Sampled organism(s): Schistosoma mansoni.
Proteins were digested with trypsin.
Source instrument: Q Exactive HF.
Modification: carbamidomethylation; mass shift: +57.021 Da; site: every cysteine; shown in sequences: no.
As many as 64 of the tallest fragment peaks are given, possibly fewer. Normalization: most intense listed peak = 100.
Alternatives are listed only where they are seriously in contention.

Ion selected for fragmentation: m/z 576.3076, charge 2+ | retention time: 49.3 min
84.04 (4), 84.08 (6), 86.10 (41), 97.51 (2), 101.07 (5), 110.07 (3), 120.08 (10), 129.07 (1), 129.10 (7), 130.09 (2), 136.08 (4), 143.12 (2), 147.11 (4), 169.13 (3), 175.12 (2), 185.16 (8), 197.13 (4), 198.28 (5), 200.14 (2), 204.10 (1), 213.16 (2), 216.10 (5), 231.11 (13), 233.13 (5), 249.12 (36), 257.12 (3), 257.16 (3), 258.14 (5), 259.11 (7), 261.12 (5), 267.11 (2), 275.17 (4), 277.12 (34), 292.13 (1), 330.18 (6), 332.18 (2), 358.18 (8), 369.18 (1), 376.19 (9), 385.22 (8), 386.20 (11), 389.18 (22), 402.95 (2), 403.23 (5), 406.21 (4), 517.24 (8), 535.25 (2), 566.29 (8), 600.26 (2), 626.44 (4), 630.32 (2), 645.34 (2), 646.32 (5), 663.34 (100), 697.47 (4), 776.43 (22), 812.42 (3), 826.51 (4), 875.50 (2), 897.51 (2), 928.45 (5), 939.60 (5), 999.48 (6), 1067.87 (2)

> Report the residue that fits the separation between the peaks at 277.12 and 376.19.
Observed difference: 99.07. Matching residue: valine (V). Residue mass: 99.07.

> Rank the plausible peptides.
1. EFVIPYQQK: 0.99

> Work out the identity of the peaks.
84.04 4 Imm-E-H2O
84.08 6 Imm-K-NH3
86.10 41 Imm-L/I
97.51 2 unknown
101.07 5 Imm-Q
110.07 3 unknown
120.08 10 Imm-F
129.07 1 unknown
129.10 7 y(1)-H2O
130.09 2 y(1)-NH3
136.08 4 Imm-Y
143.12 2 unknown
147.11 4 y(1)
169.13 3 unknown
175.12 2 unknown
185.16 8 internal-VI-CO
197.13 4 unknown
198.28 5 unknown
200.14 2 unknown
204.10 1 unknown
213.16 2 internal-VI
216.10 5 unknown
231.11 13 unknown
233.13 5 internal-PY-CO
249.12 36 a(2)
257.12 3 internal-QQ
257.16 3 y(2)-H2O
258.14 5 y(2)-NH3
259.11 7 b(2)-H2O
261.12 5 internal-PY
267.11 2 unknown
275.17 4 y(2)
277.12 34 b(2)
292.13 1 internal-YQ
330.18 6 unknown
332.18 2 y(5)^2+
358.18 8 b(3)-H2O
369.18 1 unknown
376.19 9 b(3)
385.22 8 y(3)-H2O
386.20 11 y(3)-NH3
389.18 22 internal-PYQ
402.95 2 unknown
403.23 5 y(3)
406.21 4 unknown
517.24 8 internal-PYQQ
535.25 2 unknown
566.29 8 y(4)
600.26 2 unknown
626.44 4 unknown
630.32 2 unknown
645.34 2 unknown
646.32 5 y(5)-NH3
663.34 100 y(5)
697.47 4 unknown
776.43 22 y(6)
812.42 3 unknown
826.51 4 unknown
875.50 2 y(7)
897.51 2 unknown
928.45 5 unknown
939.60 5 unknown
999.48 6 unknown
1067.87 2 unknown

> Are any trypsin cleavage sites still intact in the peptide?
No site was missed.

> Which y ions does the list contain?
y1, y2, y3, y4, y5, y6 and y7.

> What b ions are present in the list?
b2 and b3.

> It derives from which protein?
Erythrocyte membrane protein, putative (A0A5K4F7L8), residues 1479 to 1487.